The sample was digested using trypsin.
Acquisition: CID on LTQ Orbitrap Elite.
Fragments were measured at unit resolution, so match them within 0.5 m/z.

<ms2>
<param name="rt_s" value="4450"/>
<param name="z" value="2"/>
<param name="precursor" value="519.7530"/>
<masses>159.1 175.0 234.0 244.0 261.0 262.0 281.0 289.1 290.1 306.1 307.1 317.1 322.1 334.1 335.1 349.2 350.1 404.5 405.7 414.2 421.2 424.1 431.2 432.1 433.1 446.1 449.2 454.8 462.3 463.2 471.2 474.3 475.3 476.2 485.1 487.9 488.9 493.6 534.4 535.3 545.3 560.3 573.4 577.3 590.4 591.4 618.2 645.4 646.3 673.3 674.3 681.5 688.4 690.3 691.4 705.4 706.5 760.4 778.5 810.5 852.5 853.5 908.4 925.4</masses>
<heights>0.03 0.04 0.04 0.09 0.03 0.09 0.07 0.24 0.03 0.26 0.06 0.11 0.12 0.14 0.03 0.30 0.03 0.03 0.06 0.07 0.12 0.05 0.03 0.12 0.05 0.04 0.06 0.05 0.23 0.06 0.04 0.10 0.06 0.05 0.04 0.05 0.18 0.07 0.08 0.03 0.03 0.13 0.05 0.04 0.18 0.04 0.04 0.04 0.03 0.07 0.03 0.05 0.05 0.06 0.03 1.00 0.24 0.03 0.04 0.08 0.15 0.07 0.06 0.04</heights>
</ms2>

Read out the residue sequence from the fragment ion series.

Given a precursor m/z of 519.7530 and a charge of 2+, the neutral mass equals 1037.491 Da.

y series, read from the C-terminus, starting from water plus a proton (19.018):
y2 262.0: +243.0 = a gap that fits D + K/Q, or E + N, or G + W, or R + S (order open)
y3 349.2: +87.2 = S
y4 462.3: +113.1 = L/I
y5 590.4: +128.1 = K/Q
y6 705.4: +115.0 = D
y7 852.5: +147.1 = F
Final y -> MH+: 186.0 = W

The b series goes from the N-terminus, and its starting value is a proton (1.007):
b2 334.1: +333.1 = a gap that fits F + W, or M(+15.99) + W (order open)
b3 449.2: +115.1 = D
b4 577.3: +128.1 = K/Q
b5 690.3: +113.0 = L/I
Remainder from the last b ion to MH+ minus water: 330.2 = an unresolved gap

Partial sequence: WFD(K/Q)LS[243.0]. I and L are not distinguished.

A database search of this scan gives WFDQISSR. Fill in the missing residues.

243.0 = SR (calculated 243.133)
Whole peptide: calculated 1037.493 Da, measured 1037.491.

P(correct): 99%
Interpreted peaks:
mz,ion
262.0,y2
306.1,a2
334.1,b2
349.2,y3
350.1,y3 13C
421.2,a3
431.2,b3-H2O
449.2,b3
462.3,y4
463.2,y4 13C
560.3,b4-NH3
573.4,y5-NH3
577.3,b4
590.4,y5
591.4,y5 13C
673.3,b5-NH3
674.3,b5-NH3 13C
688.4,y6-NH3
690.3,b5
691.4,b5 13C
705.4,y6
706.5,y6 13C
760.4,b6-NH3
852.5,y7
853.5,y7 13C